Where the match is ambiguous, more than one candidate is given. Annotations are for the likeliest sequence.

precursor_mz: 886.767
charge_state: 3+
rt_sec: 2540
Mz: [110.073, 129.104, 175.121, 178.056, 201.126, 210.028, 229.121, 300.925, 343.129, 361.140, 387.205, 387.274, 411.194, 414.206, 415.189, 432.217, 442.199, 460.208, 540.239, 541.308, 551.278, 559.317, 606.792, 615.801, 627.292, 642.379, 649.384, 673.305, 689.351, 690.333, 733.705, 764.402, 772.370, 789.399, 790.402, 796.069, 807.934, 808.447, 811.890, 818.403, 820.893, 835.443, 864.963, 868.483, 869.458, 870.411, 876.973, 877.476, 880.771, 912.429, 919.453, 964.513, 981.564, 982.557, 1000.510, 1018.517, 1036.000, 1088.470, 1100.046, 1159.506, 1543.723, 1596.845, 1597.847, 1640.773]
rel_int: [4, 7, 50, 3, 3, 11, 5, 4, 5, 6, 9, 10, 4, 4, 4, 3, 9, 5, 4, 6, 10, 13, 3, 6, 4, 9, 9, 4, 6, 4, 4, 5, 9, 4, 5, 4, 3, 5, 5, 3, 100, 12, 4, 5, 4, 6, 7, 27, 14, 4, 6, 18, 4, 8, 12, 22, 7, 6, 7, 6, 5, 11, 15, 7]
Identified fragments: 175.121 is y1 +R, 387.274 is y3 +IV, 764.402 is y6 +DFD, 835.443 is y7 +A, 551.278 is y9^2+ +HE, 615.801 is y10^2+ +E, 673.305 is y11^2+ +D, 1543.723 is y13 +PT, 772.370 is y13^2+, 1640.773 is y14 +P, 820.893 is y14^2+, 1036.000 is y18^2+, 1100.046 is y19^2+ +K, 361.140 is b4, 460.208 is b5 +V, 689.351 is b7 +KT, 818.403 is b8 +E, 919.453 is b9 +T, 1018.517 is b10 +V, 912.429 is b17^2+, 606.792 is y10-H2O^2+, 811.890 is y14-H2O^2+, 343.129 is b4-H2O, 442.199 is b5-H2O, 1000.510 is b10-H2O, 432.217 is a5, 790.402 is a8, 880.771 is prec-H2O^3+, 201.126 is int(TV), 229.121 is int(DI), 411.194 is int(PPTD), 540.239 is int(PPTDE), 110.073 is imm H
Candidate: GSESVKTETVPPTDEHEADFDIVR (99%)
Theoretical neutral mass: 2657.2457 Da
Explained intensity: 61%
Cleavages seen: 15 of 23
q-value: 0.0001
Protein match: Ribosome hibernation promoting factor (raiA, A0A1D2KJE2)
Precursor neutral mass: 2657.279 Da
Order taken from the database: G1-S4, P12-T13, H16-E17, D19-D21, I22-V23
Likely interfering peptide: VGGANYQVPIEVRPDR/2 at m/z 885.48, with 387.205 is y3, 642.379 is y5, 690.333 is b7, 789.399 is b8, 981.564 is y8

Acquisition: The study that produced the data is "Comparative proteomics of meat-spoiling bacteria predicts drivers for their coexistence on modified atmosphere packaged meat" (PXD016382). Digest: trypsin. MS/MS on Q Exactive HF-X, fragmentation by HCD.